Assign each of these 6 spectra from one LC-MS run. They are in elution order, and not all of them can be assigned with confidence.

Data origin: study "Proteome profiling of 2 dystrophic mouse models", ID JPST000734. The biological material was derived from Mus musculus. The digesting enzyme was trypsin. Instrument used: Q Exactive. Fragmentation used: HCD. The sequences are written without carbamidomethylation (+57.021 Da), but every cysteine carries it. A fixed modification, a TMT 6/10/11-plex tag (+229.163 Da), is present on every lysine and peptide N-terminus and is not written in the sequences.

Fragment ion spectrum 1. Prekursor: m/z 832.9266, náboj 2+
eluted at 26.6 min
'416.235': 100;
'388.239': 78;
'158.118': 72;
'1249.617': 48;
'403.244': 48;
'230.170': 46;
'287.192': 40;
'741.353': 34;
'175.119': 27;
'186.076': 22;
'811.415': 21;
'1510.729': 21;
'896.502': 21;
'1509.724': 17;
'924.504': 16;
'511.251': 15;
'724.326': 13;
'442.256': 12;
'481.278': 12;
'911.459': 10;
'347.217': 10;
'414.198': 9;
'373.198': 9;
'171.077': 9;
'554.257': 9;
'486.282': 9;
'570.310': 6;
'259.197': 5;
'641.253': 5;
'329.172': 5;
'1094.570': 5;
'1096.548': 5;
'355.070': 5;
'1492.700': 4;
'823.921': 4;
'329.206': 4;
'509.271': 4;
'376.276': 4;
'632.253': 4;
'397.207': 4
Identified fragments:
175.119: y1 +R
741.353: y7
911.459: y9 +GL
1249.617: y13
287.192: b1 +G
416.235: b2 +E
570.310: b4 +PG
811.415: b7 +PSG
924.504: b8 +L
1094.570: b10 +P(+15.99)G
554.257: y5-NH3
724.326: y7-NH3
259.197: a1
388.239: a2
896.502: a8
823.921: prec-H2O++
171.077: int P(+15.99)G
509.271: int PGPSGL
230.170: whole tag
ID: GEPGPSGLP(+15.99)GPP(+15.99)GER
How sure: moderate
Other candidates: nothing close
Neutral mass: 1663.839 Da

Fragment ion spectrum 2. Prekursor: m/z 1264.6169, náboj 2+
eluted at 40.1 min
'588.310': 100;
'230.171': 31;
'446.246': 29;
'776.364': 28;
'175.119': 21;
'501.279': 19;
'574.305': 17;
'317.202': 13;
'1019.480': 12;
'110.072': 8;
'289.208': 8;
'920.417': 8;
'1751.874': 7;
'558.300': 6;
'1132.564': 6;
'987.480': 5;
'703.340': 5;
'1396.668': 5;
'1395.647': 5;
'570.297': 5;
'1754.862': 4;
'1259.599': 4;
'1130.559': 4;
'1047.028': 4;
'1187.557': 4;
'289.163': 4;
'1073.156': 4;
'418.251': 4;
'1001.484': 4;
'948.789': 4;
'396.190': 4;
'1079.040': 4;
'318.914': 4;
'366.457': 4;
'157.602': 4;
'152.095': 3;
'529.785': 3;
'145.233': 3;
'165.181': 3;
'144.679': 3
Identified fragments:
175.119: y1 +R
501.279: y5
588.310: y6 +S
703.340: y7 +D
987.480: y11
1751.874: y19
317.202: b1 +S
446.246: b2 +E
574.305: b3 +Q
776.364: b5 +SN(+0.98)
920.417: b7 +GS
1019.480: b8 +V
1132.564: b9 +L
570.297: y6-H2O
1001.484: b8-H2O
289.208: a1
418.251: a2
110.072: imm H
230.171: whole tag
ID: SEQSN(+0.98)GSVLHEAAAAAADSPAGTR at M+1
How sure: high
Other candidates: nothing close
Calculated monoisotopic mass: 2526.2149 Da
Bonds covered: 12 of 23
Neutral mass: 2527.219 Da (M+1 peak)

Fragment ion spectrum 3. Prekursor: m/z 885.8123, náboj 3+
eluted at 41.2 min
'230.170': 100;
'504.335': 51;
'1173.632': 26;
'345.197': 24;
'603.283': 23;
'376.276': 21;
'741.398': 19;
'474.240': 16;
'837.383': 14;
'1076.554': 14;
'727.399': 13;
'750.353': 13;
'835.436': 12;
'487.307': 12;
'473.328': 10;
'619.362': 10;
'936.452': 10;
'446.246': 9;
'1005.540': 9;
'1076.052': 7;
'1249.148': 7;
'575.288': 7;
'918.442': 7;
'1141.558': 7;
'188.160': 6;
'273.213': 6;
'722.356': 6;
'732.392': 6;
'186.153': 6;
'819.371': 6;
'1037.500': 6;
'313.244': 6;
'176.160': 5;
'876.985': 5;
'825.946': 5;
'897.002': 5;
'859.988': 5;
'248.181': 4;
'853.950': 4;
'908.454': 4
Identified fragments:
376.276: y1 +K
504.335: y2 +Q
619.362: y3 +D
835.436: y5 +SE
1005.540: y7 +GL
1173.632: y9 +PA
859.988: y12++ +TSK
345.197: b1 +D
474.240: b2 +E
603.283: b3 +E
750.353: b4 +F
837.383: b5 +S
936.452: b6 +V
1037.500: b7 +T
741.398: b9++ +SK
853.950: b12++ +PAG
1076.052: b16++
487.307: y2-NH3
819.371: b5-H2O
918.442: b6-H2O
732.392: b9-H2O++
446.246: a2
575.288: a3
722.356: a4
908.454: a6
230.170: whole tag
1076.554: b16++ isotope
ID: DEEFSVTSKPAGLSEDQK at M+1
How sure: very high
Other candidates: nothing close
Calculated monoisotopic mass: 2653.4055 Da
Bonds covered: 14 of 17
Neutral mass: 2654.415 Da (M+1 peak)

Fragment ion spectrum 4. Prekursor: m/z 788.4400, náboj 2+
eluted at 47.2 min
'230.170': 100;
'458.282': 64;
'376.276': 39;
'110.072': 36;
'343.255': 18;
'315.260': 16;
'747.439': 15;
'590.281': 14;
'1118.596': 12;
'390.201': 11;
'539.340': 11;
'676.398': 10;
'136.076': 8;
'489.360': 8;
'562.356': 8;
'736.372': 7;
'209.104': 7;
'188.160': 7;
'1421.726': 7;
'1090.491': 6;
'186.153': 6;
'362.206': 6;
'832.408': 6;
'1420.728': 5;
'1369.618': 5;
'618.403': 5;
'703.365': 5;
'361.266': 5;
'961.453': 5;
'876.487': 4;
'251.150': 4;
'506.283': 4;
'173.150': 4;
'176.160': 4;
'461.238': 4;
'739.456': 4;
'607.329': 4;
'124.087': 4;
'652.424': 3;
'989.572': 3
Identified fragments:
376.276: y1 +K
539.340: y2 +Y
652.424: y3 +L
739.456: y4 +S
1118.596: y7 +YSE
343.255: b1 +I
458.282: b2 +N(+0.98)
315.260: a1
136.076: imm Y
230.170: whole tag
ID: IN(+0.98)YSESLYK
How sure: very high
Other candidates: nothing close
Calculated monoisotopic mass: 1574.8598 Da
Bonds covered: 6 of 8
Neutral mass: 1574.865 Da

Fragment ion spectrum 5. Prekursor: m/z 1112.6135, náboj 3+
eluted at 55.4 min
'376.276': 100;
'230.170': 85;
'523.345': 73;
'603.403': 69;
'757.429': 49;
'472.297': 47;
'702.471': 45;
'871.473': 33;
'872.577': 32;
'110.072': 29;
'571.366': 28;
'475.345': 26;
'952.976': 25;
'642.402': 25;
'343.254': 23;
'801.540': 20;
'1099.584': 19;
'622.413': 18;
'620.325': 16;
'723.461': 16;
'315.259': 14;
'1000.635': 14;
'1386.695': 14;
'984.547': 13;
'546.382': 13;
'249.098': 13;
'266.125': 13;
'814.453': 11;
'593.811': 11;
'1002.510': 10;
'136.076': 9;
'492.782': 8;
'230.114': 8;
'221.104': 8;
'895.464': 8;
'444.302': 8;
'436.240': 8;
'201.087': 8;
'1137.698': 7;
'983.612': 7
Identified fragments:
376.276: y1 +K
475.345: y2 +V
546.382: y3 +A
603.403: y4 +G
702.471: y5 +V
801.540: y6 +V
872.577: y7 +A
1000.635: y8 +Q
1137.698: y9 +H
343.254: b1 +L
472.297: b2 +E
571.366: b3 +V
642.402: b4 +A
757.429: b5 +D
814.453: b6 +G
871.473: b7 +G
1099.584: b9 +LD
1386.695: b12 +SAE
983.612: y8-NH3
315.259: a1
444.302: a2
201.087: int AE
230.114: int TQ
266.125: int HQ
110.072: imm H
230.170: whole tag
ID: LEVADGGLDSAELATQLGVEHQAVVGAVK at M+1
How sure: high
Other candidates: nothing close
Calculated monoisotopic mass: 3333.8186 Da
Bonds covered: 18 of 28
Neutral mass: 3334.819 Da (M+1 peak)

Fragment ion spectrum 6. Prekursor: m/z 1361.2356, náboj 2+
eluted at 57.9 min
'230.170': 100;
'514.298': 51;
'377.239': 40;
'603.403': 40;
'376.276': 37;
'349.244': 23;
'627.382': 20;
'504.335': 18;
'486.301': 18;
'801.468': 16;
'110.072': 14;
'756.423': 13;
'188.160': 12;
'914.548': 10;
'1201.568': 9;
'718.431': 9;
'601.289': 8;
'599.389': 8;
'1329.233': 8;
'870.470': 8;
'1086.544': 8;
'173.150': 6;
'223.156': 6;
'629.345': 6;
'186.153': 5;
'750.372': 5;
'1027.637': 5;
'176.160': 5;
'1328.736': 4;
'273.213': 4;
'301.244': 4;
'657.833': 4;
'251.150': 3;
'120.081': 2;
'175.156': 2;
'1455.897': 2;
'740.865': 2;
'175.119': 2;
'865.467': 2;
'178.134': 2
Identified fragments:
376.276: y1 +K
504.335: y2 +Q
603.403: y3 +V
718.431: y4 +D
865.467: y5 +M(+15.99)
377.239: b1 +F
514.298: b2 +H
627.382: b3 +I
756.423: b4 +E
870.470: b5 +N
1086.544: b7 +TD
1201.568: b8 +D
657.833: b9++ +L
801.468: y5-CH4SO
914.548: y6-CH4SO
1027.637: y7-CH4SO
1455.897: y11-CH4SO
750.372: b11-NH3++
349.244: a1
486.301: a2
599.389: a3
1328.736: prec-CH4SO++
223.156: int HI-CO
251.150: int HI
110.072: imm H
120.081: imm F
230.170: whole tag
1329.233: prec-CH4SO++ isotope
ID: FHIENTDDLTTLIIM(+15.99)DVQK at M+1
How sure: very high
Other candidates: nothing close
Calculated monoisotopic mass: 2719.4508 Da
Bonds covered: 13 of 18
Neutral mass: 2720.457 Da (M+1 peak)